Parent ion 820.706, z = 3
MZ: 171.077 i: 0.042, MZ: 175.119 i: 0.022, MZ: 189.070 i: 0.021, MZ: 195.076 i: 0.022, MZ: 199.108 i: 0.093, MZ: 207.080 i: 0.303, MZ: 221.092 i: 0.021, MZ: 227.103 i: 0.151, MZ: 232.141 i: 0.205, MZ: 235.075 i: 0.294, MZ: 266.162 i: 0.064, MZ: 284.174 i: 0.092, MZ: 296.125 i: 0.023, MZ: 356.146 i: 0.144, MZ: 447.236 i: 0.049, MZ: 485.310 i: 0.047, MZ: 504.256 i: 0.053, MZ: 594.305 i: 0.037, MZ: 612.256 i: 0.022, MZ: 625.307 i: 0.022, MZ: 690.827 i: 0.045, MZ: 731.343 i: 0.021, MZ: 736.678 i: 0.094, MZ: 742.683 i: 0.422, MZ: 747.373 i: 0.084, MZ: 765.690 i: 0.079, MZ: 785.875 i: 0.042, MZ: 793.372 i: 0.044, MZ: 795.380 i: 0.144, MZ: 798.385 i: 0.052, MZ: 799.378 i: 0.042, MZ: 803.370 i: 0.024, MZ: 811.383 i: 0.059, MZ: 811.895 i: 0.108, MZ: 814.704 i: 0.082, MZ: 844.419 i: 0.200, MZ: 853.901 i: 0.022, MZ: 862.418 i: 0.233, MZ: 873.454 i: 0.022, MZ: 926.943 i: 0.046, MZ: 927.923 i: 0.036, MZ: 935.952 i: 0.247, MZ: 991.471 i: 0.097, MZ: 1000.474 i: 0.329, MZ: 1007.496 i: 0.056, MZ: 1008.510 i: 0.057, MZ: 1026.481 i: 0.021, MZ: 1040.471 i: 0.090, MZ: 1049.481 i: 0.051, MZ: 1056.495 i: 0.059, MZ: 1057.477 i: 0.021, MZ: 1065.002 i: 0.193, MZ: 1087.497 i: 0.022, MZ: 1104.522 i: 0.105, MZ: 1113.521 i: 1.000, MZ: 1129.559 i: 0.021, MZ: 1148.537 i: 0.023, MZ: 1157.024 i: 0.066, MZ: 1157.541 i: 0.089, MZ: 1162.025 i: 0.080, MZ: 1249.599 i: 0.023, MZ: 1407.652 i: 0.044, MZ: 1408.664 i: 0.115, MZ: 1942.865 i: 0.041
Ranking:
- M[+15.9949]SPEEFTEIMNQREQFYHK (secure)
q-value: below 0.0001
Protein: Hydroxymethylglutaryl-CoA synthase, mitochondrial (Hmgcs2, P54869)
Residues: 455-473
Annotated peaks: b2-CH4SO+ 171.077, int. PE-CO 199.108, a2+ 207.080, int. PE 227.103, b2+ 235.075, y2-H2O+ 266.162, y2+ 284.174, int. PEE 356.146, y3+ 447.236, y7++ 504.256, y4+ 594.305, y9++ 625.307, y10++ 690.827, y17+++ 742.683, y11++ 747.373, y12-NH3++ 803.370, y12++ 811.895, parent-H2O+++ 814.704, y13-NH3++ 853.901, y13++ 862.418, y14-H2O++ 926.943, y14++ 935.952, y15-H2O++ 991.471, y15++ 1000.474, y7+ 1007.496, y16-NH3++ 1056.495, y16++ 1065.002, y17-H2O++ 1104.522, y17++ 1113.521, y18-NH3++ 1148.537, y18++ 1157.024, y9+ 1249.599

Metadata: The sample is from Mus musculus. Experimental condition: material: primary hepatocytes; genotype: liver-specific Cluh knockout. For digestion, trypsin was used. Acquired on Q Exactive with HCD.